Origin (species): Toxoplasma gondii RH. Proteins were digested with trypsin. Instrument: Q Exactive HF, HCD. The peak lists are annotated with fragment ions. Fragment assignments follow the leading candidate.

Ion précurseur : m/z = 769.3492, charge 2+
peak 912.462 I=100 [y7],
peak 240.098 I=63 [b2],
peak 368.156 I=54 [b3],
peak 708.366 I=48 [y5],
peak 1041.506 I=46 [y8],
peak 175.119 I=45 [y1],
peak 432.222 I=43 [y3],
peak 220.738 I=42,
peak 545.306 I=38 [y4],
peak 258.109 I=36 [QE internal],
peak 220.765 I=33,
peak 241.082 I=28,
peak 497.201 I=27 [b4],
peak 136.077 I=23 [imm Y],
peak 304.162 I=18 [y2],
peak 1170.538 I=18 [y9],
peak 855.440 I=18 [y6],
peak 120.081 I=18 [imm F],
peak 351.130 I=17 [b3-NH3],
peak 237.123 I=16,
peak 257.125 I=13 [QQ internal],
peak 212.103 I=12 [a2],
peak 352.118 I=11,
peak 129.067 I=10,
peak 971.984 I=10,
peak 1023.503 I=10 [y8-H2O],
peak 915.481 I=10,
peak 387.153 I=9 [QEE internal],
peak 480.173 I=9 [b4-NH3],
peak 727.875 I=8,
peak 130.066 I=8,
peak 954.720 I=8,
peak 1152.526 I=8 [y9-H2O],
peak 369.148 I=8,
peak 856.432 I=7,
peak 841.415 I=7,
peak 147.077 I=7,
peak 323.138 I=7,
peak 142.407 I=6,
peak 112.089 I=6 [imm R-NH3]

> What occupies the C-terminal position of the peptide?
Arginine [R].

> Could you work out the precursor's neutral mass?
It is 1536.684 Da, since (m/z − 1.00728) × 2 gives that value.

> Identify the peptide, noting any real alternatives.
1. [Gln->pyro-Glu]-QQQEEGFYLQER, 99%

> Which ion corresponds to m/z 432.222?
The m/z 432.222 peak is y3, meaning the last 3 residues (QER), charge 1+.

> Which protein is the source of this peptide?
Heat shock protein 28 (BN1205_033900, B9PSE4), residues 215 to 226.

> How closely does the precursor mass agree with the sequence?
Calculation gives m/z 769.3495, hence an error of -0.4 ppm.